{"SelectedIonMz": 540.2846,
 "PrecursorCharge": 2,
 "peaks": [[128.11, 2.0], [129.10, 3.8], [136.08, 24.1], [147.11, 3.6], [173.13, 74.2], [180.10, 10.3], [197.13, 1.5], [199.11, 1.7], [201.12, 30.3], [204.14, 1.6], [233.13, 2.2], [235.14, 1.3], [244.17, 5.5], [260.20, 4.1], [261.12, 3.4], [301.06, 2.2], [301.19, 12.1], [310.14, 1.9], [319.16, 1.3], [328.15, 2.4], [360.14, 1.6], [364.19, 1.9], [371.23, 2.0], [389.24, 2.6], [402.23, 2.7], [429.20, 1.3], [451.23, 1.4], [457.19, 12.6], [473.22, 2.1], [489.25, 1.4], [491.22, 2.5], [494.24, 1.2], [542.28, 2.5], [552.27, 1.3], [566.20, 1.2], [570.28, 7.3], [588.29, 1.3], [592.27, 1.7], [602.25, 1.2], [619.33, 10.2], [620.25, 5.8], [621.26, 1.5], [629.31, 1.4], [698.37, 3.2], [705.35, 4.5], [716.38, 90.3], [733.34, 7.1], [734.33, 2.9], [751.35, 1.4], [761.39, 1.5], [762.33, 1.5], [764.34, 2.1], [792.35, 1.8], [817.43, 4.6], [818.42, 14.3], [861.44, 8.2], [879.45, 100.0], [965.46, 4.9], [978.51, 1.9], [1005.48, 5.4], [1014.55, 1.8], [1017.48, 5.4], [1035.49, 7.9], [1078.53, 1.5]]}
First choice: TVYPTEELK, near certain
PTMs: none; Elemental formula: C49H78N10O17; Precursor mass error: +0.0 ppm; Source protein: LIM zinc-binding domain-containing Nebulette isoform X1 (LOC118279653, A0A9R0E569); Position in protein: 11-19; Neutral mass: 1078.555 Da; Order not fixed by the main ion series: T5-E6
Fragment ions:
| m/z | ion |
|---|---|
| 129.10 | y1-H2O+ |
| 136.08 | Y immonium |
| 147.11 | y1+ |
| 173.13 | a2+ |
| 199.11 | int(PT) |
| 201.12 | b2+ |
| 233.13 | int(YP-CO) |
| 260.20 | y2+ |
| 261.12 | int(YP) |
| 310.14 | int(PTE-H2O) |
| 328.15 | int(PTE) |
| 360.14 | int(TEE) |
| 364.19 | b3+ |
| 371.23 | y3-H2O+ |
| 389.24 | y3+ |
| 457.19 | int(PTEE) |
| 570.28 | int(PTEEL) |
| 619.33 | y5+ |
| 698.37 | y6-H2O+ |
| 716.38 | y6+ |
| 861.44 | y7-H2O+ |
| 879.45 | y7+ |
| 978.51 | y8+ |

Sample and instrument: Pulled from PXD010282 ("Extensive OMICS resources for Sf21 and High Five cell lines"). Species in the dataset: Spodoptera frugiperda and Trichoplusia ni. The sample: strain: High Five; material: cells; extract: tryptic peptides, high pH reversed-phase prefractionated; method: MaxQuant Andromeda peak list, HCD FTMS. Protein cleavage by trypsin. Multiply charged fragments may be listed at their singly charged m/z, since the data were charge-deconvoluted.